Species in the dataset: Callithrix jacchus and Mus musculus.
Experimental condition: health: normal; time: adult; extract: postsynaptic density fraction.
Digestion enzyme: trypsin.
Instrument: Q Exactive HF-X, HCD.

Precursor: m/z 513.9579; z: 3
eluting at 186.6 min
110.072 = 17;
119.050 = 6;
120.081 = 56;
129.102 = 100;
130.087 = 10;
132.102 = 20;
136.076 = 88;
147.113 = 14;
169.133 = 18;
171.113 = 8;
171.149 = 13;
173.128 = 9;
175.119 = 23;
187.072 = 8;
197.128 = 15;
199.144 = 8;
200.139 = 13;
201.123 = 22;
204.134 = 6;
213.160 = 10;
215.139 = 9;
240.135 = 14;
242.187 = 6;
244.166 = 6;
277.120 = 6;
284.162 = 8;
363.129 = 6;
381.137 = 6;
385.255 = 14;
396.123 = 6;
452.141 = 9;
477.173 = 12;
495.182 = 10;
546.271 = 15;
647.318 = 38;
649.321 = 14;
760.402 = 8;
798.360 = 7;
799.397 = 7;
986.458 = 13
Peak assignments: y1+ at 175.119, y3+ at 385.255, y4+ at 546.271, y5+ at 647.318, y6+ at 760.402, b2+ at 242.187
Peptide: LKPVSPGTITC(cm)PLR (prob. 0.90)
Mods: carboxymethylation on C11
Precursor mass error: +1.8 ppm
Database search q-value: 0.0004
Measured neutral mass: 1538.852 Da
Order not shown by the fragments: L1-K2, P3-T8, P12-L13